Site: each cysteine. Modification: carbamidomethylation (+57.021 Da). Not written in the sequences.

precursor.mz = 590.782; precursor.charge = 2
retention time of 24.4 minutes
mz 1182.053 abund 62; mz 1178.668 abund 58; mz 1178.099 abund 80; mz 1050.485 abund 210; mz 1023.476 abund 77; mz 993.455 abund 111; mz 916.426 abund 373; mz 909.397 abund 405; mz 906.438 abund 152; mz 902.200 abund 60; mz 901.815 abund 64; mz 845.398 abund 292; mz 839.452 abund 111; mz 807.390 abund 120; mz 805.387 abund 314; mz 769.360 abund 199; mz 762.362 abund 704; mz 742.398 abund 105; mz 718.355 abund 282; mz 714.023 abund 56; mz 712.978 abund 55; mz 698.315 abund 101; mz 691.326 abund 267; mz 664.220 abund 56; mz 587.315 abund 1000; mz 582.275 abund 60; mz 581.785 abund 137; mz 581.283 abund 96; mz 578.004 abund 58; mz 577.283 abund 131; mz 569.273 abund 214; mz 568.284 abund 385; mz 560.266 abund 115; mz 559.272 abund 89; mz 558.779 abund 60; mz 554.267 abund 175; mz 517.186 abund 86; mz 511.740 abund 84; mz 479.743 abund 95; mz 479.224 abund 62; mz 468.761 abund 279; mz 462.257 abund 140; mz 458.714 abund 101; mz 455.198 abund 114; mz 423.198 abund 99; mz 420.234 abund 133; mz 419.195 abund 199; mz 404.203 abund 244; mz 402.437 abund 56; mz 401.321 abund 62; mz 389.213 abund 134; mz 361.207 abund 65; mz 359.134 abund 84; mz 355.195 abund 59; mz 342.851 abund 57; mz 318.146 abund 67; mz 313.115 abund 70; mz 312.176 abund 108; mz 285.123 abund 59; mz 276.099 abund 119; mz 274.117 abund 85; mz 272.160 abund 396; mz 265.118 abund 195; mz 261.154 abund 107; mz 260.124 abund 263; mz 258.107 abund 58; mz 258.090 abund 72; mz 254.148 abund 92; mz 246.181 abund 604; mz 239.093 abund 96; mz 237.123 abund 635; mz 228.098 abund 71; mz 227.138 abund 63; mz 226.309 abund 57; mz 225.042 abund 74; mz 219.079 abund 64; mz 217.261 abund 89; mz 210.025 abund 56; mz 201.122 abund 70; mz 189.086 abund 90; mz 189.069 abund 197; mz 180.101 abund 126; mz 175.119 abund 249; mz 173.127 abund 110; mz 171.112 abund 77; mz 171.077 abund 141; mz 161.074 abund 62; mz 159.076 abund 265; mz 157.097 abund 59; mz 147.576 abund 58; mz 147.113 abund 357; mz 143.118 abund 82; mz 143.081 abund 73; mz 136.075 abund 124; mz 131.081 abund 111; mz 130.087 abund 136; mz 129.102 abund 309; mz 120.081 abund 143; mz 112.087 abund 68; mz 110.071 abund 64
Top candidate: TGLM[Oxidation]ANDTDVK
Probability correct: 99%
PTMs: oxidation on M4
Formula: C47H81N13O20S
Monoisotopic mass: 1179.5442 Da
Explained intensity: 33%
Bonds covered: 9 of 10
From protein: Pyruvate kinase (A0A0F7SM74)
Location: 107-117
Observed mass: 1179.549 Da
Peak assignments: y7 (762.362) | y2 (246.181) | y8 (909.397) | b3 (272.160) | y1 (147.113) | y1-H2O (129.102) | y8-CH4SO (845.398) | y6 (691.326) | b2 (159.076) | b4 (419.195) | y4 (462.257) | y1-NH3 (130.087) | y5 (577.283) | y8++ (455.198) | a2 (131.081) | y9-CH4SO++ (479.743) | b3-H2O (254.148) | y5-H2O (559.272) | y9++ (511.740) | int GLM[Oxidation] (318.146) | y3 (361.207) | parent-CH4SO++ (558.779) | b4-CH4SO (355.195)
Likely interfering peptide: MGSTSMPTGAGGK, charge 2, m/z 591.27; its peaks: b2 (189.069) | y3 (261.154) | b3 (276.099) | y5 (389.213) | y7 (587.315) | y8 (718.355) | y9 (805.387) | y10 (906.438) | y12 (1050.485)

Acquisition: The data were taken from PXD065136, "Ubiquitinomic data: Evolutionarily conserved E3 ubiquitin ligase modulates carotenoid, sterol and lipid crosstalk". Sample from Phaffia rhodozyma. Sample details: strain: CBS 6938; genotype: wild type; material: cells; time: 12 h culture; extract: K-ε-GG ubiquitin remnant peptide enrichment. Proteins were subjected to digestion with trypsin. Mass spectrometer: Q Exactive HF-X. Fragmentation method: HCD.